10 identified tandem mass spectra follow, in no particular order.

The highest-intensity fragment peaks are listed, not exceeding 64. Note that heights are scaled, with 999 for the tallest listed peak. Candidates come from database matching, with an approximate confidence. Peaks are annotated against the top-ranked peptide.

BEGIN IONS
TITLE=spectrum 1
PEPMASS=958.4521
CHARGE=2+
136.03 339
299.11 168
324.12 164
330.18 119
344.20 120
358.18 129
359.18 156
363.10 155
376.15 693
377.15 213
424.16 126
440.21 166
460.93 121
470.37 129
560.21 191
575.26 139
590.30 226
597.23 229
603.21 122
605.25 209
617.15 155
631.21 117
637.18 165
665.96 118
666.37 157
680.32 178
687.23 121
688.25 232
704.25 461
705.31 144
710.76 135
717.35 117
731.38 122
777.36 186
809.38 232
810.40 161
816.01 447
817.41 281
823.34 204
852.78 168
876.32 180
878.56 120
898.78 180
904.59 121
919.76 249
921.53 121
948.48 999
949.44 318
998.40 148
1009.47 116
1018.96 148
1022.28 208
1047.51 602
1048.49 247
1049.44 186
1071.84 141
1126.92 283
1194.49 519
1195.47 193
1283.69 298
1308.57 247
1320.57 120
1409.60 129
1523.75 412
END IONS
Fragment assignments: y3-H2O = 358.18, y3-NH3 = 359.18, y3 = 376.15, y3 isotope = 377.15, y5 = 590.30, y6-NH3 = 687.23, y6 or b6-H2O = 704.25, y7 = 817.41, y8 = 948.48, y9 = 1047.51, y9 isotope = 1048.49, y10 = 1194.49, y10 isotope = 1195.47, y11 or b11-H2O = 1308.57, y12 = 1409.60, y13 = 1523.75
Candidate peptides:
1) YTQNTNFVMLNVDNSR | 0.99
Protein match: Thioredoxin domain (Tery_1504, Q115N4); Precursor neutral mass: 1914.890 Da; Order not shown by the fragments: Y1-Q3, T5-N6, L10-N11, V12-D13, N14-R16

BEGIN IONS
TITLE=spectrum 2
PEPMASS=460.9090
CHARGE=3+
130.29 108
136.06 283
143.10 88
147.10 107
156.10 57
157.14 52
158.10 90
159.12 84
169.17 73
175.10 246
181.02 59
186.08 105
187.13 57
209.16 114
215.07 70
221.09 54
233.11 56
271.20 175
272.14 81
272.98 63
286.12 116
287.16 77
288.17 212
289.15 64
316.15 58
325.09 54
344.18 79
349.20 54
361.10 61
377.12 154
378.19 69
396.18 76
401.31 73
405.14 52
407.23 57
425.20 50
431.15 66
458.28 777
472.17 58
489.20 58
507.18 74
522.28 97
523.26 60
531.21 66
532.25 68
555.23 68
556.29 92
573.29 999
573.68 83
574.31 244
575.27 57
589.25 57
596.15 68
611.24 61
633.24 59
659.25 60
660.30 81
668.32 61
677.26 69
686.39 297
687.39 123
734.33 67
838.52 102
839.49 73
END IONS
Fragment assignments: immonium Y = 136.06, y1-NH3 = 158.10, y1 = 175.10, b2 = 221.09, y2-NH3 = 271.20, y2 = 288.17, b4-H2O = 361.10, y3 = 401.31, y4 = 458.28, b5-H2O = 489.20, b5 = 507.18, y5-NH3 = 556.29, y5 = 573.29, b7-H2O = 677.26, y6 = 686.39, y6 isotope = 687.39
Candidate peptides:
1) YGTGQSTLDGIIR | 0.99
Protein match: Adenosylhomocysteinase (ahcY, Q111K6); Precursor neutral mass: 1379.705 Da; Order not shown by the fragments: Y1-G2, T3-Q5, S6-T7

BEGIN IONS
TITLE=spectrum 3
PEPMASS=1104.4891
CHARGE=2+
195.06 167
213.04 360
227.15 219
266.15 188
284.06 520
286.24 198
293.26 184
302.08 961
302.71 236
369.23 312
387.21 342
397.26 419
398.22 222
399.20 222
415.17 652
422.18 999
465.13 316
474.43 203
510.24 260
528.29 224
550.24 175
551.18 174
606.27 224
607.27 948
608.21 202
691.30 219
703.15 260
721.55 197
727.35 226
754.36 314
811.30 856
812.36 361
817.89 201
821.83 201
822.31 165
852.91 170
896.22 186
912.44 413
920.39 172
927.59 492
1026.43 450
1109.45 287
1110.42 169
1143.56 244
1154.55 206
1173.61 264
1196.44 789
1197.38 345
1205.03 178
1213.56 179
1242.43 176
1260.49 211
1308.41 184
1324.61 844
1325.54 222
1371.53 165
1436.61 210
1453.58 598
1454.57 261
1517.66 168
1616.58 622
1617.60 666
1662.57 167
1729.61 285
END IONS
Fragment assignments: b2-H2O = 213.04, b3-H2O = 284.06, b3 = 302.08, a4 = 387.21, b4-H2O = 397.26, b4 = 415.17, y3 = 422.18, b5-H2O = 510.24, b5 = 528.29, y4 = 550.24, y5 = 607.27, y5 isotope = 608.21, b6 = 691.30, y6 = 754.36, y7 = 811.30, y7 isotope = 812.36, y8 = 912.44, a8 = 920.39, y9 = 1026.43, a10 = 1154.55, y10 = 1173.61, y11-H2O = 1242.43, y11 = 1260.49, y12-NH3 = 1371.53, b13-H2O = 1436.61, y13 = 1517.66, y14-H2O = 1662.57
Candidate peptides:
1) ETAIIYEQSM[Oxidation]NTGFGQSC[Carbamidomethyl]R | 0.99
Protein match: thiosulfate sulfurtransferase (Tery_4532, Q10W62); Precursor neutral mass: 2206.964 Da; Order not shown by the fragments: E1-A3, E7-Q8, S17-R19

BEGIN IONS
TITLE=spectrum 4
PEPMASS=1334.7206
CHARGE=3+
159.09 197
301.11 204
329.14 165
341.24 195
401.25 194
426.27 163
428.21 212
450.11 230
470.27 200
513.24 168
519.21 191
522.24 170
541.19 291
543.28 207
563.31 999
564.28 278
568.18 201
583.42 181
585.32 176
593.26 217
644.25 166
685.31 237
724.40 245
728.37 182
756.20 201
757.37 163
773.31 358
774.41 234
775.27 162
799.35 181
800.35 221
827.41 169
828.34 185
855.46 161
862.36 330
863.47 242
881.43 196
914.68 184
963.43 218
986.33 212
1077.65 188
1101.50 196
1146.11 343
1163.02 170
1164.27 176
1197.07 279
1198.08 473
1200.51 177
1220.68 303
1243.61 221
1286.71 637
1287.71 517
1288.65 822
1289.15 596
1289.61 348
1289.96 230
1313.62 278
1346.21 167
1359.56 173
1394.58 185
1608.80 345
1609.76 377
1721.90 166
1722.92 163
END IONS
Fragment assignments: immonium W = 159.09, b3 = 401.25, y5 = 563.31, y5 isotope = 564.28, b5 = 644.25, b6 = 773.31, y25+++ or b7-NH3 = 827.41, y8 = 862.36, y9 = 963.43, b9 = 1101.50, y23++ = 1146.11, y34+++ = 1163.02, y24++ = 1197.07, b22++ = 1198.08, b10 = 1200.51, y12 = 1286.71, y12 isotope = 1287.71, y26++ = 1288.65, b11 = 1313.62, y16 = 1608.80, y16 isotope = 1609.76, y17 = 1721.90, y17 isotope = 1722.92
Candidate peptides:
1) TIWDKEAQEVILPSTTGQLGILGGHAPLLTALDTGVMR | 0.90
Protein match: ATP synthase epsilon chain (atpC, Q10Z37); Precursor neutral mass: 4001.140 Da; Order not shown by the fragments: T1-W3, A7-E9, P13-S14, T16-I21, G23-A26, P27-L29, A31-D33, T34-R38

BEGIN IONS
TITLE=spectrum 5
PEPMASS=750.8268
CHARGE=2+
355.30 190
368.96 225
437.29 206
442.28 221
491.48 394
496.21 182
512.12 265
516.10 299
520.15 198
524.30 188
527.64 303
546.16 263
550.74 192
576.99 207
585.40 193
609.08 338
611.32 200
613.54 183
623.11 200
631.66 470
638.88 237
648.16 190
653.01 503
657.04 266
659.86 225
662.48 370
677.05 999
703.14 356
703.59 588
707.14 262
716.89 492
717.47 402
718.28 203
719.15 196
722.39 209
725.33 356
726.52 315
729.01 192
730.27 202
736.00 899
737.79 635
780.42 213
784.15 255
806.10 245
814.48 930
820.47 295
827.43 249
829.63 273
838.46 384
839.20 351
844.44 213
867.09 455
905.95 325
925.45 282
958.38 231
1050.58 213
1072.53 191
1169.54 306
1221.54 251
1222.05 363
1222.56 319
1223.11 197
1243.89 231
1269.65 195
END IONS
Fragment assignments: y3 = 437.29, y4 = 524.30, y10++ = 585.40, y5 = 611.32, y6 = 725.33, y7-H2O = 820.47, y7 = 838.46, y8 = 925.45, y10 = 1169.54
Candidate peptides:
1) SEDEDSINSSVYR | 0.90
Protein match: DUF4347 domain-containing protein (Tery_4419, Q10WG7); Precursor neutral mass: 1499.639 Da; Order not shown by the fragments: S1-D3, E4-D5, V11-R13

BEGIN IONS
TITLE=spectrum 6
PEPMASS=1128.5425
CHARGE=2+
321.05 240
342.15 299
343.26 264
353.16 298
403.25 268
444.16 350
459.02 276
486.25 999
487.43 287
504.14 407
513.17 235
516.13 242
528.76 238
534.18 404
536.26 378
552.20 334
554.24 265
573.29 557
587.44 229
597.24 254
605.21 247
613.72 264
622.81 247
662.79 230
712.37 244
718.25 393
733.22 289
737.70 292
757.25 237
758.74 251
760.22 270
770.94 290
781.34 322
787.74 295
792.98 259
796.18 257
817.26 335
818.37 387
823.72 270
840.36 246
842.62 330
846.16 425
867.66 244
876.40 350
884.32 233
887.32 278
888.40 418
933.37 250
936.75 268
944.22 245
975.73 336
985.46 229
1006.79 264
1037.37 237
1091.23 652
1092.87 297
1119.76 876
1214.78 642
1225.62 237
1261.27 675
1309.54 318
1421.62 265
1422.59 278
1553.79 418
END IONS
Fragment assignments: y5 = 486.25, y5 isotope = 487.43, b5-H2O = 534.18, b5 = 552.20, y6 = 573.29, b6-H2O = 605.21, b7-H2O = 718.25, y8 = 817.26, y9 = 888.40, precursor-H2O++ = 1119.76, y13 = 1421.62, b13-NH3 = 1422.59
Candidate peptides:
1) STYEAALVLYQEAEDSPGQGK | 0.90
Protein match: Tetratricopeptide TPR_2 (Tery_0607, Q118M3); Precursor neutral mass: 2255.070 Da; Order not shown by the fragments: S1-A5, A6-V8, L9-E12, E14-D15, P17-K21

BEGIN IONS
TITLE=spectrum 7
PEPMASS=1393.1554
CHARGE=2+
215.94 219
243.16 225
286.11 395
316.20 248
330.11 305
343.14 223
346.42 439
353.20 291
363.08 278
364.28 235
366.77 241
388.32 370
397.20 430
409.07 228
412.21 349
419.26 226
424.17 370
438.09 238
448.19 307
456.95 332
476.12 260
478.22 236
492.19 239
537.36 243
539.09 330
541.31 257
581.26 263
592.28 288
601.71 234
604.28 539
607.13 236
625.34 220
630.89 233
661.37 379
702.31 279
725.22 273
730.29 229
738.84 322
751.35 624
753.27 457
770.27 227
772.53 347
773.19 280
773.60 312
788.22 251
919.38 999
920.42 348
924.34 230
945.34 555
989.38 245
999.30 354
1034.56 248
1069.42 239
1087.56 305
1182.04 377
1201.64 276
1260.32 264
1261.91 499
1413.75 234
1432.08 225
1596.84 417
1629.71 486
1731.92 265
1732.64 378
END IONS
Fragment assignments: b4-NH3 = 353.20, y3 = 363.08, y4 = 476.12, y5 = 604.28, y6 = 661.37, y8 = 919.38, y8 isotope = 920.42, b9-H2O = 924.34, y9 = 1034.56, y14 = 1629.71
Candidate peptides:
1) ALGQDVTQEITGMYMIDEEGQITSR | 0.90
Protein match: Photosystem II reaction center Psb28 protein (psb28, Q112E8); Precursor neutral mass: 2784.296 Da; Order not shown by the fragments: A1-T11, G12-I16, T23-R25

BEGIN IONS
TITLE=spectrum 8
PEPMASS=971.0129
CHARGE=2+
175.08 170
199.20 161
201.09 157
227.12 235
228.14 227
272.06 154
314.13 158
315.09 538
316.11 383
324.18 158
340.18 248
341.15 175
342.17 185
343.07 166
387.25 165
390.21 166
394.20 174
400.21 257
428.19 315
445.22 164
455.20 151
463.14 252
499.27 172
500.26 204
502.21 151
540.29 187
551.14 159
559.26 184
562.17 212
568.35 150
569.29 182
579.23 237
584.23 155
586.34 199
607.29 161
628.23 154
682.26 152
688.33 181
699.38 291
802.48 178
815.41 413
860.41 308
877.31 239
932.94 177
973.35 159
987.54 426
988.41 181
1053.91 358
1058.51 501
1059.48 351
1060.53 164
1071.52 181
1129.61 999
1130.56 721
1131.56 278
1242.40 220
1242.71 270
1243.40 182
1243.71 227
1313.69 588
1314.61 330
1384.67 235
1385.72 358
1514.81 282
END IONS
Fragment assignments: y1 = 175.08, b2 = 201.09, b3 = 315.09, y3 = 387.25, a4 = 400.21, b4 = 428.19, y4 = 500.26, b5-NH3 = 540.29, b6 = 628.23, b7-NH3 = 682.26, y6 or b7 = 699.38, y8 = 987.54, y8 isotope = 988.41, y9 = 1058.51, y9 isotope = 1059.48, y10 = 1129.61, y10 isotope = 1130.56, y11 = 1242.71, y12 = 1313.69, y12 isotope = 1314.61, y13 = 1384.67
Candidate peptides:
1) AENIEAAIAAC[Carbamidomethyl]QQALLVR | 0.99
Precursor neutral mass: 1940.011 Da; Order not shown by the fragments: A1-E2, C11-A14, L16-V17

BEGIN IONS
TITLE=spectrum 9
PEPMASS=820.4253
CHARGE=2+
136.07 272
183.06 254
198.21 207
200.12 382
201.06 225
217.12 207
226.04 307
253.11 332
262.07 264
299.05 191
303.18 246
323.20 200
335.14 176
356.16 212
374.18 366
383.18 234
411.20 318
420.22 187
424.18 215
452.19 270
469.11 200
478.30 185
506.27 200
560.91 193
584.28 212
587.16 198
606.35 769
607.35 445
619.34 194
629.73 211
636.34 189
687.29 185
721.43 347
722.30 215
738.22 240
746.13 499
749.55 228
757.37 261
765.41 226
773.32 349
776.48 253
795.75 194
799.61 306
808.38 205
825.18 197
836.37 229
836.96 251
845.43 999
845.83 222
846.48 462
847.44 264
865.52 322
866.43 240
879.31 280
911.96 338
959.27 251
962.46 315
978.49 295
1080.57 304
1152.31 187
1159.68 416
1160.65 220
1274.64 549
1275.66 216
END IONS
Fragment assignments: y4 = 506.27, y5 = 619.34, y7 = 845.43, y10 = 1159.68, y10 isotope = 1160.65, y11 = 1274.64, y11 isotope = 1275.66
Candidate peptides:
1) VEHDNSLPEIAFIR | 0.90
Protein match: Metal-dependent phosphohydrolase (Tery_0244, Q119U4); Precursor neutral mass: 1638.836 Da; Order not shown by the fragments: V1-H3, N5-L7, P8-E9, A11-R14

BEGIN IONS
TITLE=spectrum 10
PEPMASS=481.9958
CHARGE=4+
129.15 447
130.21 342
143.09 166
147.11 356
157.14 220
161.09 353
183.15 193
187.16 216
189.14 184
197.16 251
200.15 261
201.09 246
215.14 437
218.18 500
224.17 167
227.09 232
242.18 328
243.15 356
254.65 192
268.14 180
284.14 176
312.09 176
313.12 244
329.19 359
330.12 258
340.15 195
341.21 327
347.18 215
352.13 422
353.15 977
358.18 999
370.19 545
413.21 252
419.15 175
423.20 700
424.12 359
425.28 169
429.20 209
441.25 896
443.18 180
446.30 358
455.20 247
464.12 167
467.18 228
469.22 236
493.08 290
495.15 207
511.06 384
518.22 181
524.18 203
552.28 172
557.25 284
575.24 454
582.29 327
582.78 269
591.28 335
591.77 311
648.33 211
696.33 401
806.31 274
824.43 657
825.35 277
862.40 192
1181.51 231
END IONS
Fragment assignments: y1-H2O = 129.15, y1 = 147.11, a2 = 161.09, b2 = 189.14, y2-H2O = 243.15, b3-H2O = 284.14, y3-H2O = 340.15, y3-NH3 = 341.21, y3 = 358.18, b4-H2O = 413.21, y8++ = 469.22, y4 or b9++ = 495.15, y5 = 582.29, y10++ = 591.28, y11++ = 648.33, y6 = 696.33, y7 = 824.43, y7 isotope = 825.35, y10 = 1181.51
Candidate peptides:
1) STLEEAIEDIKNSHPNK | 0.99
Protein match: Anti-sigma-factor antagonist (STAS) domain protein (Tery_2311, Q112N9); Precursor neutral mass: 1923.954 Da; Order not shown by the fragments: S1-T2, L3-A6, E8-D9, S13-H14, P15-N16

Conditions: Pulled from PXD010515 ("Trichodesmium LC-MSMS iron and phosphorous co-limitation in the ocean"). The sample is from Trichodesmium erythraeum IMS101. Proteins were subjected to digestion with trypsin. Acquired on Orbitrap Fusion. The fragment scans are low resolution (about ±0.5 m/z).